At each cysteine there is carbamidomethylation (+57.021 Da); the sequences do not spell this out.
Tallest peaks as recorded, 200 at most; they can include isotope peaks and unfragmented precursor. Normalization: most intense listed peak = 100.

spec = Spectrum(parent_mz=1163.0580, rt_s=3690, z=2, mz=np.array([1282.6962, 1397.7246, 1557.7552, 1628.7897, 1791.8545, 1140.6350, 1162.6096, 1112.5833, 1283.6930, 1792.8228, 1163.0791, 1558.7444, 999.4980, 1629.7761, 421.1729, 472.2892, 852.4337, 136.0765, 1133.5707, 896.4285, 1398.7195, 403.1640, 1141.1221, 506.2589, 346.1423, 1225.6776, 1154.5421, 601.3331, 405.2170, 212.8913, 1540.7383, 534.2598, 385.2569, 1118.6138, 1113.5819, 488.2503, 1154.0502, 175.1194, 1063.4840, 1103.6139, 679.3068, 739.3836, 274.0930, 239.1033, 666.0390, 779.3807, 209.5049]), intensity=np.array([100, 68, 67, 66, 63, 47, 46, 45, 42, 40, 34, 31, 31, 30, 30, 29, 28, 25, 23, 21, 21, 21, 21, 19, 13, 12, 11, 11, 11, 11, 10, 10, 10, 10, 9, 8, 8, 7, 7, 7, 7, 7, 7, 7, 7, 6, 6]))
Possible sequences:
#1 EAYGIYACN(+0.98)GILFNHESPLR | very high
Mods: deamidation on N9
Chemical formula: C104H153N27O32S
Monoisotopic mass: 2324.0896 Da
Share of listed intensity explained: 70%
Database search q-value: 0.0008
Source protein: GDP-mannose 4,6-dehydratase (gmd, Q57EK3)
Residues: 173-192
Protein's organism: Brucella abortus
Assigned peaks: 136.0765: Y immonium, 175.1194: y1, 346.1423: b3-H2O, 385.2569: y3, 403.1640: b4-H2O, 405.2170: internal-AYGI, 421.1729: b4, 472.2892: y4, 506.2589: a5, 534.2598: b5, 601.3331: y5, 679.3068: b6-H2O, 779.3807: y13^2, 852.4337: y7, 896.4285: y15^2, 999.4980: y8, 1112.5833: y9, 1113.5819: y9 iso1, 1154.0502: precursor-H2O^2, 1154.5421: precursor-H2O^2 iso1, 1225.6776: y10, 1282.6962: y11, 1283.6930: y11 iso1, 1397.7246: y12, 1398.7195: y12 iso1, 1540.7383: y13-NH3, 1557.7552: y13, 1628.7897: y14, 1791.8545: y15

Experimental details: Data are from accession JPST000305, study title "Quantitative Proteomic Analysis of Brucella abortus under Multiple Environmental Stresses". Sample from Brucella abortus. Sample conditions: strain: 104-M; material: cells. The proteins had been digested by trypsin. Data acquired on Q Exactive.